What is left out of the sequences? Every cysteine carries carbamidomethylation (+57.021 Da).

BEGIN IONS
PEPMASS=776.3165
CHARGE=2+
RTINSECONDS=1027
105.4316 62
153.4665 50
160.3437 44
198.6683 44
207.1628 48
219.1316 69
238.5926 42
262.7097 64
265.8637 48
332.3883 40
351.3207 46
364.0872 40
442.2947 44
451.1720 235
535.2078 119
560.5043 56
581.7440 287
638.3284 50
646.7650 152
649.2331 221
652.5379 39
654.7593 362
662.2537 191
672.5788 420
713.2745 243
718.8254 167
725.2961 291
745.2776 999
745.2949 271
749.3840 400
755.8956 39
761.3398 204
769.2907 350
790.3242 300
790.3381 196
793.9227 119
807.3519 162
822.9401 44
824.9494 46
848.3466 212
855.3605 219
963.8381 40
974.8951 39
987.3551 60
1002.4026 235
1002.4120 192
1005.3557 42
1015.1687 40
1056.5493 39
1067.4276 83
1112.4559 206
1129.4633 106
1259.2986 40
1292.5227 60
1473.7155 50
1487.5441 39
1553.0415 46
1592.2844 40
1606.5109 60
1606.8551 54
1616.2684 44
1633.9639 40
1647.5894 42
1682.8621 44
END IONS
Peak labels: y5 745.2776 | y8 +QQQ 1129.4633 | y9 +Y 1292.5227 | y9 2+ 646.7650 | b6 807.3519 | b5-NH3 662.2537 | b6-NH3 790.3242
Suggested sequence: QMYQQQPEEY(+79.97)K
Probability correct: 0.85
Competing matches: nothing close
Monoisotopic mass: 1550.6113 Da
Precursor mass error: +4.6 ppm
Matched intensity: 23%
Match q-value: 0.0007

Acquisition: Sample origin: Homo sapiens. Conditions of this sample: strain: HEK293T; material: cell lysate; extract: TiO2 phosphopeptide enrichment. The digesting enzyme was trypsin.